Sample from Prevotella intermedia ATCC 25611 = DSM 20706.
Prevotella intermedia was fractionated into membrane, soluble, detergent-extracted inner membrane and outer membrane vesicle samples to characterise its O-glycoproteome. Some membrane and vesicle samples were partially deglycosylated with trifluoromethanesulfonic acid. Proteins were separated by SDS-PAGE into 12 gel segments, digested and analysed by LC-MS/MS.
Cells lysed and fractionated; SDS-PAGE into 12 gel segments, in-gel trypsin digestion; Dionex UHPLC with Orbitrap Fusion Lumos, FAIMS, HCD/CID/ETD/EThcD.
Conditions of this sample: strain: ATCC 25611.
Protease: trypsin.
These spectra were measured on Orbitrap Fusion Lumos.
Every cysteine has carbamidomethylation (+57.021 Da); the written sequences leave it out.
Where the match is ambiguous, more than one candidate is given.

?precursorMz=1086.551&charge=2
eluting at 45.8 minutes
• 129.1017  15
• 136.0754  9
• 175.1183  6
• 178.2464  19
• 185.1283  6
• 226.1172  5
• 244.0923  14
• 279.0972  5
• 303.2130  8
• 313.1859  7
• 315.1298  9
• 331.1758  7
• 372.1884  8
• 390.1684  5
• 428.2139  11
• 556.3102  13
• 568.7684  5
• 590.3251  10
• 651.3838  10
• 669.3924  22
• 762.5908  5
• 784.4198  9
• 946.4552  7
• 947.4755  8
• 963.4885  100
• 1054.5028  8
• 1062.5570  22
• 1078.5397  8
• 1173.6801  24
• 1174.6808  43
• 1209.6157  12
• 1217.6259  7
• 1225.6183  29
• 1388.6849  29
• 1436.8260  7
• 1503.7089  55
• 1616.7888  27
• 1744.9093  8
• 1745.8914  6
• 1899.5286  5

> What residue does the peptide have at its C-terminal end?
R = arginine.

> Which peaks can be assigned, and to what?
136.0754 (imm(Y)) | 175.1183 (y1) | 185.1283 (b2) | 244.0923 (internal QD) | 279.0972 (internal DY) | 313.1859 (b3) | 315.1298 (internal AQD) | 372.1884 (internal QDK) | 428.2139 (b4) | 556.3102 (b5) | 590.3251 (y6) | 651.3838 (b6-H2O) | 669.3924 (b6) | 784.4198 (b7) | 946.4552 (y9-NH3) | 947.4755 (b8) | 963.4885 (y9) | 1062.5570 (y10) | 1209.6157 (b10) | 1225.6183 (y11) | 1388.6849 (y12) | 1503.7089 (y13) | 1616.7888 (y14)

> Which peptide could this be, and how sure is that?
LAQDKIDYYVPFELGSGTR
ID confidence: 99%

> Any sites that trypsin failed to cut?
Missed cleavage count: 1; located after K5.

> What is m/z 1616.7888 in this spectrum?
Ion: y14. m/z: 1616.7888. Corresponds to the last 14 residues (IDYYVPFELGSGTR), charge 1+.

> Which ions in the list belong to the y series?
y1, y6, y9, y10, y11, y12, y13 and y14.

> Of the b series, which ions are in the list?
b2, b3, b4, b5, b6, b7, b8 and b10.